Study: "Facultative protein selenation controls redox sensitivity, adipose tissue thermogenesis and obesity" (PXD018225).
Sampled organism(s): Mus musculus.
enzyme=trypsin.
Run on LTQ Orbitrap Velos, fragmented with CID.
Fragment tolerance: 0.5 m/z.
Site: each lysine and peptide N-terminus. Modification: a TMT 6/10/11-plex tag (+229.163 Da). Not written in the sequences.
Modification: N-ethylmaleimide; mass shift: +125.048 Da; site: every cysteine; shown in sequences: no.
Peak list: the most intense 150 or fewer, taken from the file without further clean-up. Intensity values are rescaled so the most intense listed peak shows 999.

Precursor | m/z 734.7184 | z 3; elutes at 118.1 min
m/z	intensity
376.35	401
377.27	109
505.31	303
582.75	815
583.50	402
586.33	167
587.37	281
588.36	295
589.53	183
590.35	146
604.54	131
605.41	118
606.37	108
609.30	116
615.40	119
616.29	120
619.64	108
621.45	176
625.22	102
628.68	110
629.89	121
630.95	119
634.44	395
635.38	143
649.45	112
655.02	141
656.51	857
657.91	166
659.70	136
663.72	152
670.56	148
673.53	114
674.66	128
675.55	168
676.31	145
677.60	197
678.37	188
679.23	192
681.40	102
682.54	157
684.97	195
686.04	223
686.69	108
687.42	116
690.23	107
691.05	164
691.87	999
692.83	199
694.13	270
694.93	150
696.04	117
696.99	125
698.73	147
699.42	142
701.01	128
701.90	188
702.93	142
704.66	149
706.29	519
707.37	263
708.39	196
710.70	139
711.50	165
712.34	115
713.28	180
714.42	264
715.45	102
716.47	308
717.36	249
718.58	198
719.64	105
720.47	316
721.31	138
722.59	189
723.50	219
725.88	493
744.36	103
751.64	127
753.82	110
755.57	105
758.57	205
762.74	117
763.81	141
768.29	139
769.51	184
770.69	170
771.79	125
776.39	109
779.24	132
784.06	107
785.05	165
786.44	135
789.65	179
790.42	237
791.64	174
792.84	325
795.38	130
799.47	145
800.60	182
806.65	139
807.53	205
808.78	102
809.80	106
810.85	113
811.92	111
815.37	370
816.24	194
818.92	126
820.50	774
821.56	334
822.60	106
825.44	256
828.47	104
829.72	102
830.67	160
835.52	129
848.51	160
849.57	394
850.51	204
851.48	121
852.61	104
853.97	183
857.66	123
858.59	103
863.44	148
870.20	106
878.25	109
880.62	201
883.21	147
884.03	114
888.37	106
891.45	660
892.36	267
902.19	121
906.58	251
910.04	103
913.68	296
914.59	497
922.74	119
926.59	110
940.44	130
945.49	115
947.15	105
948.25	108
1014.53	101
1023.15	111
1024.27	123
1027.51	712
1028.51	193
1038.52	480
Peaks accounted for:
- y_1, 376.35
- y_2, 505.31
- y_3, 634.44
- y_4, 820.50
- y_5, 891.45
- y_6, 1038.52
- b_4, 815.37
- b_6, 1027.51
- b_7^2, 582.75
- b_8^2, 656.51
- b_9^2, 691.87
- b_10^2, 785.05
- b_11^2, 849.57
- y_1 isotope, 377.27
- y_3 isotope, 635.38
- b_4 isotope, 816.24
- y_4 isotope, 821.56
- y_5 isotope, 892.36
- b_6 isotope, 1028.51
Best match: CIEDVIHFAWEEK
Estimated confidence: 0.99
Modified residues: only the fixed ones
Backbone bonds with an ion: 8 of 12
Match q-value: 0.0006
Organism: Mus musculus
Measured neutral mass: 2201.133 Da